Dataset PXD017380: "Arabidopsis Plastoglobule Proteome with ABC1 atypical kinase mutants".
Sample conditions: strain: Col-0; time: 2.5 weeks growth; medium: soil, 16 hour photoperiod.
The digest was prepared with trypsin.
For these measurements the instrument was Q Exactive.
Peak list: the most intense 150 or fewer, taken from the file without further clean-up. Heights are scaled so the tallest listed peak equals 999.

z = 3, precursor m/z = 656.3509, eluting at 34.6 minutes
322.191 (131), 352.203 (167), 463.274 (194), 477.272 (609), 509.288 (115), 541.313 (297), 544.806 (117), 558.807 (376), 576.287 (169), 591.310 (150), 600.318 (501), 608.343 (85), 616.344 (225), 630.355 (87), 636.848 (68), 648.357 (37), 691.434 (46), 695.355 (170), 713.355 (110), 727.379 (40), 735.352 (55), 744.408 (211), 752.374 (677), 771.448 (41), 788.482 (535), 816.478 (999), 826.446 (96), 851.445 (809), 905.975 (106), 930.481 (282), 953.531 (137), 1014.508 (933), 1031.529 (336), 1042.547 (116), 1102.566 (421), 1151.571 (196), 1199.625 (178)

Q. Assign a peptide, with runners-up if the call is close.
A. {"RPPTGPPLHYVGPFEFR": "99%"}

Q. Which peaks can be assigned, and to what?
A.
y2+: 322.191
b7++: 352.203
b9++: 477.272
b5+: 509.288
b10++: 558.807
y9++: 576.287
b11++: 608.343
b12++: 636.848
y5+: 695.355
y6-NH3+: 735.352
y6+: 752.374
a8+: 788.482
b8+: 816.478
y7+: 851.445
y16++: 905.975
b9+: 953.531
y8+: 1014.508
y9+: 1151.571
Likely interfering peptide: IPATWQGIEAAR (2+), giving y6+ 616.344, y7+ 744.408, y8+ 930.481, y9+ 1031.529, y10+ 1102.566, y11+ 1199.625